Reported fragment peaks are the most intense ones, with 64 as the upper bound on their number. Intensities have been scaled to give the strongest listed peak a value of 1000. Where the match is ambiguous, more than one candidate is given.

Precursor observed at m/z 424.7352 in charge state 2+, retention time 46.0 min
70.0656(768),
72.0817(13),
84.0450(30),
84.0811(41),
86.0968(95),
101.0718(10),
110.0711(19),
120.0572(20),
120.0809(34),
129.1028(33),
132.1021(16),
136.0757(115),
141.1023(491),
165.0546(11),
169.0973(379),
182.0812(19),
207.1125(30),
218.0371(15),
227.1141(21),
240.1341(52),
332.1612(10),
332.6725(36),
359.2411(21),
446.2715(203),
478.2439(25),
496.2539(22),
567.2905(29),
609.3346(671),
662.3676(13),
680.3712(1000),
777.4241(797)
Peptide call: APAYSRAL, firm
Calculated mass: 847.4552 Da; Share of listed intensity explained: 92%; Bonds covered: 6 of 7; Protein match: Heat shock protein beta-1 (HSPB1, P04792); Protein positions: 70-77; Observed mass: 847.456 Da
Labelled peaks:
70.0656(768) (P immonium),
72.0817(13) (none),
84.0450(30) (none),
84.0811(41) (none),
86.0968(95) (L/I immonium),
101.0718(10) (none),
110.0711(19) (none),
120.0572(20) (none),
120.0809(34) (none),
129.1028(33) (none),
132.1021(16) (y1),
136.0757(115) (Y immonium),
141.1023(491) (a2),
165.0546(11) (none),
169.0973(379) (b2),
182.0812(19) (none),
207.1125(30) (none),
218.0371(15) (none),
227.1141(21) (none),
240.1341(52) (b3),
332.1612(10) (internal PAY),
332.6725(36) (none),
359.2411(21) (y3),
446.2715(203) (y4),
478.2439(25) (internal AYSR),
496.2539(22) (none),
567.2905(29) (none),
609.3346(671) (y5),
662.3676(13) (y6-H2O),
680.3712(1000) (y6),
777.4241(797) (y7)

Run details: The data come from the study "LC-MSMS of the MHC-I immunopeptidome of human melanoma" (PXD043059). Species sampled: Homo sapiens. Sample details: extract: MHC class I immunoprecipitated peptides. Enzyme: none (no digestion step). The measurements were made on orbitrap.